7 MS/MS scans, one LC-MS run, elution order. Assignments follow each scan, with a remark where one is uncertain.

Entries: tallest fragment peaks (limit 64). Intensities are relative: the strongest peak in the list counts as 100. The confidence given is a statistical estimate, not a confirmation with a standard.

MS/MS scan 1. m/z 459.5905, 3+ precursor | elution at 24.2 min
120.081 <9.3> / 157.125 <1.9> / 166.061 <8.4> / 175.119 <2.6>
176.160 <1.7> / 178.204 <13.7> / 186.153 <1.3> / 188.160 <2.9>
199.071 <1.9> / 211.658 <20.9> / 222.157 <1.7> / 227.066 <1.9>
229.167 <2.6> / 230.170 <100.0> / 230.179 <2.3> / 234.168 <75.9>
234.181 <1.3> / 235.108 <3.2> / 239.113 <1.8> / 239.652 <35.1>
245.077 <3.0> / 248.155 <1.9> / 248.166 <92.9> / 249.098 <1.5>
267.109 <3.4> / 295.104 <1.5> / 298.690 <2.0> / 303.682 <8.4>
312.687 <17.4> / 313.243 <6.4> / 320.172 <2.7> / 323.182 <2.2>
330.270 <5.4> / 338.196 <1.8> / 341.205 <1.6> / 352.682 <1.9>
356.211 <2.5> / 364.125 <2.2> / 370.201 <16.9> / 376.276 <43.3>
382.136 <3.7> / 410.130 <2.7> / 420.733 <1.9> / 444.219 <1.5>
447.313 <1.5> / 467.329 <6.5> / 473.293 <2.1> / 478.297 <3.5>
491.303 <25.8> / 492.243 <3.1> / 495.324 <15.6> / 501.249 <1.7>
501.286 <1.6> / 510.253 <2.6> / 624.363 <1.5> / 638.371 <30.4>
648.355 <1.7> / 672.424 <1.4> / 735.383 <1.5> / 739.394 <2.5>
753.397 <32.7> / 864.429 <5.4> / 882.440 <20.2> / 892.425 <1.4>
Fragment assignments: 376.276: y1 +K(tmt) | 491.303: y2 +D | 638.371: y3 +F | 753.397: y4 +D | 882.440: y5 +E | 510.253: y6^2 +H | 495.324: b2 +K(tmt)H | 248.166: b2^2 | 624.363: b3 +E | 312.687: b3^2 | 739.394: b4 +D | 370.201: b4^2 | 501.249: b6^2 +FD | 473.293: y2-H2O | 735.383: y4-H2O | 864.429: y5-H2O | 478.297: b2-NH3 | 239.652: b2-NH3^2 | 303.682: b3-H2O^2 | 492.243: b6-H2O^2 | 330.270: a1 | 467.329: a2 | 227.066: internal ED-H2O | 239.113: internal HE-CO | 245.077: internal ED | 249.098: internal HE-H2O | 267.109: internal HE | 364.125: internal HED-H2O | 382.136: internal HED | 120.081: imm(F) | 230.170: whole tag
Leading candidate: K(tmt)HEDFDK(tmt)
Probability correct: 0.65
Close rivals: (tmt)-KHEDFDK(tmt), 0.25
The site of the modification is ambiguous.

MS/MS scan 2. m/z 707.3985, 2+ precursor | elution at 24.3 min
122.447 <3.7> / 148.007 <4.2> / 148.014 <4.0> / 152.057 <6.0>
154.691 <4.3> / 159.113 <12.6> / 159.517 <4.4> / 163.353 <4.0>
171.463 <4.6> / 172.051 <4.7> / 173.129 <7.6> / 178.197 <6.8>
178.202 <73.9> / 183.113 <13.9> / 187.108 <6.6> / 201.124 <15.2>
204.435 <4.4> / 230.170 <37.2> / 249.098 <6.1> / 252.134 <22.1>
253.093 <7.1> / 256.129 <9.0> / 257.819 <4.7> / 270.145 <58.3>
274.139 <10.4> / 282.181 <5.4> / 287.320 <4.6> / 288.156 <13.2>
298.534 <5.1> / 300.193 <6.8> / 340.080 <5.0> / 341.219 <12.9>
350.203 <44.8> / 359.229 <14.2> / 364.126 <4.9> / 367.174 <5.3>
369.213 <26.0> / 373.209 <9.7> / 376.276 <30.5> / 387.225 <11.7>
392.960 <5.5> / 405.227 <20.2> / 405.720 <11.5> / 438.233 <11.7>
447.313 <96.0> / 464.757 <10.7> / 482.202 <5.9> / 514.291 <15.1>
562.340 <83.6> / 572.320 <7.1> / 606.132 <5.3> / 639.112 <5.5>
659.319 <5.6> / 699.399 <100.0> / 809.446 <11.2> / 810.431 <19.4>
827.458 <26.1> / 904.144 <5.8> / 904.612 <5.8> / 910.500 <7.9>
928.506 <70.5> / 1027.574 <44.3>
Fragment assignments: 376.276: y1 +K(tmt) | 447.313: y2 +A | 562.340: y3 +D | 699.399: y4 +H | 827.458: y5 +Q | 928.506: y6 +T | 464.757: y6^2 | 1027.574: y7 +V | 514.291: y7^2 | 201.124: b2 +LS | 288.156: b3 +S | 387.225: b4 +V | 809.446: y5-H2O | 810.431: y5-NH3 | 405.227: y5-H2O^2 | 405.720: y5-NH3^2 | 910.500: y6-H2O | 183.113: b2-H2O | 270.145: b3-H2O | 369.213: b4-H2O | 173.129: a2 | 359.229: a4 | 159.113: internal SV-CO | 187.108: internal SV | 253.093: internal HD | 256.129: internal SSV-H2O | 274.139: internal SSV | 282.181: internal VVT-H2O | 300.193: internal VVT | 367.174: internal TQH | 373.209: internal SSVV | 482.202: internal TQHD | 230.170: whole tag
Leading candidate: LSSVVTQHDAK(tmt)
Probability correct: 0.99
Mass error: -0.1 ppm; Intensity explained: 74%

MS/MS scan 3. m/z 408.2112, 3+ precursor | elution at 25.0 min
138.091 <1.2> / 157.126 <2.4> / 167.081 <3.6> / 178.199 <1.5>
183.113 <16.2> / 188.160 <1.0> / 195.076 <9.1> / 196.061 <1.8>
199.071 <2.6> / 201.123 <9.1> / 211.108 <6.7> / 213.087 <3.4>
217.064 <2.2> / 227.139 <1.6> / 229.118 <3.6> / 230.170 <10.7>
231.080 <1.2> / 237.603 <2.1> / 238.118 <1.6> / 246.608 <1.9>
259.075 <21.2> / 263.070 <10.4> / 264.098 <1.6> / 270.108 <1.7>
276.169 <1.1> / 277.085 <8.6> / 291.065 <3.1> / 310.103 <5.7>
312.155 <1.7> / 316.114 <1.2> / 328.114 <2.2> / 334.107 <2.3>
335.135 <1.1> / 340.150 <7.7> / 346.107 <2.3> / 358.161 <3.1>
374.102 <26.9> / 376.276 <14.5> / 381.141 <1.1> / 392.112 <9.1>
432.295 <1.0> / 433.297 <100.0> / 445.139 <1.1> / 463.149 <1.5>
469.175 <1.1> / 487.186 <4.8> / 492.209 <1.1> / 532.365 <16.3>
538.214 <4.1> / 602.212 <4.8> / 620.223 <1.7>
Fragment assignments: 376.276: y1 +K(tmt) | 433.297: y2 +G | 532.365: y3 +V | 229.118: b2 +EV | 358.161: b3 +E | 620.223: b5 +M(ox)D | 211.108: b2-H2O | 340.150: b3-H2O | 487.186: b4-H2O | 602.212: b5-H2O | 201.123: a2 | 259.075: internal EM(ox)-H2O | 263.070: internal M(ox)D | 277.085: internal EM(ox) | 334.107: internal M(ox)DA | 374.102: internal EM(ox)D-H2O | 392.112: internal EM(ox)D | 463.149: internal EM(ox)DA | 230.170: whole tag
Leading candidate: EVEM(ox)DAVGK(tmt)
Probability correct: 0.99
Mass error: +0.3 ppm; Intensity explained: 76%

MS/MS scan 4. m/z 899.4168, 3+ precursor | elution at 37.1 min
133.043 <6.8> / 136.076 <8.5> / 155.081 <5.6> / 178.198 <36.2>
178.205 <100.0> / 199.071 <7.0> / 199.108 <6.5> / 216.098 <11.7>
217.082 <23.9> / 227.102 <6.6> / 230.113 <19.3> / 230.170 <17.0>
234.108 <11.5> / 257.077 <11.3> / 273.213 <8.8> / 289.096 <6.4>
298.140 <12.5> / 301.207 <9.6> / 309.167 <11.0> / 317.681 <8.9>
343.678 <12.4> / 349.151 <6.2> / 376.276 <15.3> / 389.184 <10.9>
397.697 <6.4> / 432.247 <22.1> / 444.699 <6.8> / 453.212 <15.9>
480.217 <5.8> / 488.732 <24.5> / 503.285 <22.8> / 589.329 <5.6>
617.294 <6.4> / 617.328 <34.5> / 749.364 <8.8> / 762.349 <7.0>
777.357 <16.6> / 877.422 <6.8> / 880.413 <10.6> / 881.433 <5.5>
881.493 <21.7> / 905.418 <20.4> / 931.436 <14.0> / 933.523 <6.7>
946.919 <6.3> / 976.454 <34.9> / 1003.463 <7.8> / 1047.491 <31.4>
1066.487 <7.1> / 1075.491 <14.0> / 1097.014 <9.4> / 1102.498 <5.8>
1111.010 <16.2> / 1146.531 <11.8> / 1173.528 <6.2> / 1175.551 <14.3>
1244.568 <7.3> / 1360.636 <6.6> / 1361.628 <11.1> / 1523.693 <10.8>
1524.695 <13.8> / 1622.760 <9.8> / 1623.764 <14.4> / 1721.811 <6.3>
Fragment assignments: 234.108: y2 +QS | 301.207: b1 +(tmt)-A | 432.247: b2 +M | 503.285: b3 +A | 617.328: b4 +N | 777.357: b5 +C(cam) | 905.418: b6 +Q | 976.454: b7 +A | 1047.491: b8 +A | 1175.551: b9 +Q | 1360.636: b11 +GQ | 1523.693: b12 +Y | 1622.760: b13 +V | 880.413: b14^2 +H | 216.098: y2-H2O | 217.082: y2-NH3 | 1066.487: b19-NH3^2 | 273.213: a1 | 589.329: a4 | 749.364: a5 | 877.422: a6 | 349.151: internal GQY | 133.043: imm(C(cam)) | 136.076: imm(Y) | 230.170: whole tag | 1524.695: b12 isotope | 1623.764: b13 isotope
Leading candidate: (tmt)-AMANC(cam)QAAQGQYVHTGSSGAAATQS
Probability correct: 0.99
Mass error: +0.2 ppm; Intensity explained: 45%; Specificity: one end was not made by the enzyme

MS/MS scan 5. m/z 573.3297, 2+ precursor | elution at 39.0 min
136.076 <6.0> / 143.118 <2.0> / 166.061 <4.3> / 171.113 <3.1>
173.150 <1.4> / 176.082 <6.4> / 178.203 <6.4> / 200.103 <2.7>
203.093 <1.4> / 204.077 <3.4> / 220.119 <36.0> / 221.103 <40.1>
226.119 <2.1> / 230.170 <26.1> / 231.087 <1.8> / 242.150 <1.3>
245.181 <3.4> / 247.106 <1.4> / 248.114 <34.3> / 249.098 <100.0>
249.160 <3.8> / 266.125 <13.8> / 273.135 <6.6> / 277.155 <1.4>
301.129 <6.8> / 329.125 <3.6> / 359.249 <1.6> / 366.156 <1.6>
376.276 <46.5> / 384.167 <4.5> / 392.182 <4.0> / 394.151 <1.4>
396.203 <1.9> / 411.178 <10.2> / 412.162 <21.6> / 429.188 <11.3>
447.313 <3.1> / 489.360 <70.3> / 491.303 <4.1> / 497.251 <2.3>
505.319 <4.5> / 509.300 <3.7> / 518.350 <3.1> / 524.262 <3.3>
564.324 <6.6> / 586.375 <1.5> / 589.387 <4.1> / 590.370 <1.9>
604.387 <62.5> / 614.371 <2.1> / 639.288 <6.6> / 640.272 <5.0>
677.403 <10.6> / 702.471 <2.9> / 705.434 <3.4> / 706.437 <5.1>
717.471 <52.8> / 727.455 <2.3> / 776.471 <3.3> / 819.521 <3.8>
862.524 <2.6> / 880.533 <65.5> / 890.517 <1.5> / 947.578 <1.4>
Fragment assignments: 376.276: y1 +K(tmt) | 489.360: y2 +L | 604.387: y3 +D | 717.471: y4 +I | 880.533: y5 +Y | 509.300: y6^2 +H | 266.125: b2 +QH | 429.188: b3 +Y | 359.249: y1-NH3 | 586.375: y3-H2O | 862.524: y5-H2O | 248.114: b2-H2O | 249.098: b2-NH3 | 411.178: b3-H2O | 412.162: b3-NH3 | 524.262: b4-H2O | 639.288: b5-H2O | 640.272: b5-NH3 | 564.324: precursor-H2O^2 | 249.160: internal YI-CO | 273.135: internal HY-CO | 277.155: internal YI | 301.129: internal HY | 392.182: internal YID | 136.076: imm(Y) | 230.170: whole tag
Leading candidate: QHYIDLK(tmt)
Probability correct: 0.99
Mass error: +0.4 ppm; Intensity explained: 75%

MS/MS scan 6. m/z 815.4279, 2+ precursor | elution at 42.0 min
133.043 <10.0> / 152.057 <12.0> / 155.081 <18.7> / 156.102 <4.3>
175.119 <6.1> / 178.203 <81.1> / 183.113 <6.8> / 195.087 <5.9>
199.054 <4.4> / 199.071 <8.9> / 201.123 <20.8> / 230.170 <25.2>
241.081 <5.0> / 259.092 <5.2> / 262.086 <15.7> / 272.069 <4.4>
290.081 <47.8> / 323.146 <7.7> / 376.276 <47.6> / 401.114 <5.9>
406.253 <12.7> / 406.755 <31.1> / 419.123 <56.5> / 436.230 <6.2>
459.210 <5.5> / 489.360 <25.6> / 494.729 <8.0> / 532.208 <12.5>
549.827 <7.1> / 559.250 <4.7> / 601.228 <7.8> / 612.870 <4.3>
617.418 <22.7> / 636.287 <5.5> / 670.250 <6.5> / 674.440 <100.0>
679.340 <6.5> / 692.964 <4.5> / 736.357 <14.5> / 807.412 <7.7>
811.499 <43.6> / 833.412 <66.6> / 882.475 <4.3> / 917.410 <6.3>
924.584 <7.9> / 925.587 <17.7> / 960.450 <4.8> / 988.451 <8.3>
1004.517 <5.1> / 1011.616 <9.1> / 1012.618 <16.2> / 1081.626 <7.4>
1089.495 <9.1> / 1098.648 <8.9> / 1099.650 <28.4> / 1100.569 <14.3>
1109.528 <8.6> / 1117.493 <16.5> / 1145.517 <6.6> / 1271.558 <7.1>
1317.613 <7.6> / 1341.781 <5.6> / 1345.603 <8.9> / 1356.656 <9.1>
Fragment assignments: 376.276: y1 +K(tmt) | 489.360: y2 +L | 617.418: y3 +Q | 674.440: y4 +G | 811.499: y5 +H | 924.584: y6 +L | 1011.616: y7 +S | 1098.648: y8 +S | 549.827: y8^2 | 290.081: b2 +C(cam)E | 419.123: b3 +E | 532.208: b4 +L | 1081.626: y8-NH3 | 272.069: b2-H2O | 401.114: b3-H2O | 601.228: b5-H2O | 133.043: a1 | 262.086: a2 | 183.113: internal LS-H2O | 195.087: internal HG | 201.123: internal LS | 241.081: internal EE-H2O | 259.092: internal EE | 323.146: internal HGQ | 436.230: internal LHGQ | 459.210: internal EELS | 230.170: whole tag
Leading candidate: C(cam)EELSSLHGQLK(tmt)
Probability correct: 0.99
Mass error: +1.1 ppm; Intensity explained: 52%

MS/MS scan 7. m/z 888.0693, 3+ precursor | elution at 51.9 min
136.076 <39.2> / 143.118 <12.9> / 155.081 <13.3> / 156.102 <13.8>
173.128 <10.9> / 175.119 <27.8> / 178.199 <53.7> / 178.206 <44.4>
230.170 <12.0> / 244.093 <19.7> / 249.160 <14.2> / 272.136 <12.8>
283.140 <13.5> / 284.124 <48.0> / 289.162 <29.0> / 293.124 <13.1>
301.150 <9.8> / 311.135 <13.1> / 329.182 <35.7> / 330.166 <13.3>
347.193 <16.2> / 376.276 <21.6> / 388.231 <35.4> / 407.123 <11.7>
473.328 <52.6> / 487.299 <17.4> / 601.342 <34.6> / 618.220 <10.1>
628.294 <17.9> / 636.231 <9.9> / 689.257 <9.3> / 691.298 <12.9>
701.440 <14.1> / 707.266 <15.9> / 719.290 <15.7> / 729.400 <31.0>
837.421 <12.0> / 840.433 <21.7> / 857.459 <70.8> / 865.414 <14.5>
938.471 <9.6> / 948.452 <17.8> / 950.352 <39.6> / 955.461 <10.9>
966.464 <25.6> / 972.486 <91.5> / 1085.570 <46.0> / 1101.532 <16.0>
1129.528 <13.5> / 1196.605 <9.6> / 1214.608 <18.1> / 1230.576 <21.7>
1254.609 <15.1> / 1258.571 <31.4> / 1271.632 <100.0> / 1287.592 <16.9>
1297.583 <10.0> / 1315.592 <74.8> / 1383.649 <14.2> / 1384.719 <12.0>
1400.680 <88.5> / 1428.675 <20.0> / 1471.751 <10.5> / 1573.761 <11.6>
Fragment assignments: 175.119: y1 +R | 289.162: y2 +N | 388.231: y3 +V | 487.299: y4 +V | 601.342: y5 +N | 729.400: y6 +Q | 857.459: y7 +Q | 972.486: y8 +D | 1085.570: y9 +L | 1214.608: y10 +E | 1271.632: y11 +G | 1384.719: y12 +L | 1471.751: y13 +S | 407.123: b4 | 636.231: b6 +QT | 707.266: b7 +A | 950.352: b9 +QD | 272.136: y2-NH3 | 840.433: y7-NH3 | 955.461: y8-NH3 | 1196.605: y10-H2O | 1254.609: y11-NH3 | 618.220: b6-H2O | 689.257: b7-H2O | 155.081: internal PG | 244.093: internal DQ | 283.140: internal QTA-H2O | 301.150: internal QTA
Leading candidate: M(ox)SGDQTAQDPGSSLGELDQQNVVNR
Probability correct: 0.99
Mass error: -2.8 ppm; Intensity explained: 46%

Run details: Sample source (organism): Mus musculus. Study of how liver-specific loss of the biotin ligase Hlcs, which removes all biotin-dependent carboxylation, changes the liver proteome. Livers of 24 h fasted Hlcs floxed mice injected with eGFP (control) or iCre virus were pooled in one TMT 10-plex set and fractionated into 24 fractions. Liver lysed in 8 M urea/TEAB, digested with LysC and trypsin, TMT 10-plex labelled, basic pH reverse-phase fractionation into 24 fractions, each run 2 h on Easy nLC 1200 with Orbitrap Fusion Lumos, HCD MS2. Conditions of this sample: run type: fraction series; material: liver; genotype: Hlcs floxed; time: 24 h fasted; tmt mix: eGFP-injected control and iCre-injected Hlcs liver knockout; fraction: 20. The proteins had been digested by trypsin. How were the spectra acquired? On Orbitrap Fusion Lumos, using HCD.